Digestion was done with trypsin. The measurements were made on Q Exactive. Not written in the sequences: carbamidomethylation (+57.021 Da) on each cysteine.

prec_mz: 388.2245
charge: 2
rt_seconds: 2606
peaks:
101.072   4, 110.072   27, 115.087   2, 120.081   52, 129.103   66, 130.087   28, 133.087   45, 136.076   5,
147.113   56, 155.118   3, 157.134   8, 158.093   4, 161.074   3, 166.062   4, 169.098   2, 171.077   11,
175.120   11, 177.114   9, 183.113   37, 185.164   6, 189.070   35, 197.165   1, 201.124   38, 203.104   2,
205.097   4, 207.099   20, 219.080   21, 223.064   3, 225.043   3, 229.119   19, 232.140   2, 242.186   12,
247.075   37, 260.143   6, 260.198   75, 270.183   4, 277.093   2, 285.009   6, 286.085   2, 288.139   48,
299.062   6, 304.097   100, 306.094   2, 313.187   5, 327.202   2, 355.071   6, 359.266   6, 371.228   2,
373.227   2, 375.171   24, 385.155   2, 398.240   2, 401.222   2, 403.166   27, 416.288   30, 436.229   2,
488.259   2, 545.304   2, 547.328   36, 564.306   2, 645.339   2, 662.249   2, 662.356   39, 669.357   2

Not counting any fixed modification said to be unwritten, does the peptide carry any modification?
Negative.

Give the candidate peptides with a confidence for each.
LDMGVLK - 99%

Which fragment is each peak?
304.097	internal DMG
260.198	y(2)
129.103	y(1)-H2O
147.113	y(1)
288.139	internal MGV
662.356	y(6)
201.124	a(2)
547.328	y(5)
416.288	y(4)
130.087	y(1)-NH3
403.166	internal DMGV
229.119	b(2)
242.186	y(2)-H2O
359.266	y(3)
270.183	internal GVL
401.222	internal MGVL

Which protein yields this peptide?
Alpha-2-macroglobulin family protein (FUT82_11805, A0AAE6IUK4, Treponema phagedenis), residues 109 to 115; the same sequence is also encoded elsewhere (other genes: 1).

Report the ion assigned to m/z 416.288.
The peak at m/z 416.288 belongs to y(4), i.e. the last 4 residues (GVLK), charge 1+.

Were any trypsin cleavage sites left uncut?
Missed sites: 0.